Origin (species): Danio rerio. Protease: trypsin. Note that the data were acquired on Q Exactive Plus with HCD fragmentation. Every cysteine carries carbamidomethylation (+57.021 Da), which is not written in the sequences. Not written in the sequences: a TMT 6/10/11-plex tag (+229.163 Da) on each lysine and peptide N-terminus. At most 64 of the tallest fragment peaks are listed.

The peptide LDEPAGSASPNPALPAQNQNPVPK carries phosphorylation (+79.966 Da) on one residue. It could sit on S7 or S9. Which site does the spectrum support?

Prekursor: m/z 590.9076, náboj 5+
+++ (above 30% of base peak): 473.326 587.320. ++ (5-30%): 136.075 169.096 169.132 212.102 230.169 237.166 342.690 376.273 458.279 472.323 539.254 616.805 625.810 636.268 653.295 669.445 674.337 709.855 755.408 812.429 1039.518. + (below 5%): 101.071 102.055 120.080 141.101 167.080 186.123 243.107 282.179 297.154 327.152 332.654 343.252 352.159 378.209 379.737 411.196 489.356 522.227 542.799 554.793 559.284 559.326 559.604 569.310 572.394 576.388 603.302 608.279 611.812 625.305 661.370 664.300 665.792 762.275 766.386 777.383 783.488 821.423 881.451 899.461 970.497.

The modified site is S9, giving LDEPAGSAS[+79.9663]PNPALPAQNQNPVPK. Ion evidence (b7 at 899.461 and b8 at 970.497) fits S9, not S7.

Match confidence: very strong
Ions assigned: 101.07 is immonium Q | 102.06 is immonium E | 141.10 is internal PA-CO | 169.10 is internal PA | 212.10 is internal PN | 230.17 is tag ion | 237.17 is y2++ | 243.11 is internal QN | 282.18 is internal PAL | 297.15 is internal PAQ | 343.25 is b1 | 376.27 is y1 | 411.20 is internal PAQN | 458.28 is b2 | 473.33 is y2 | 539.25 is internal PAQNQ | 559.33 is a3 | 569.31 is b3-H2O | 572.39 is y3 | 587.32 is b3 | 653.30 is internal PAQNQN | 661.37 is y10++ | 669.45 is y4 | 755.41 is b5 | 783.49 is y5 | 812.43 is b6 | 881.45 is b7-H2O | 899.46 is b7 | 970.50 is b8 | 1039.52 is b9-H3PO4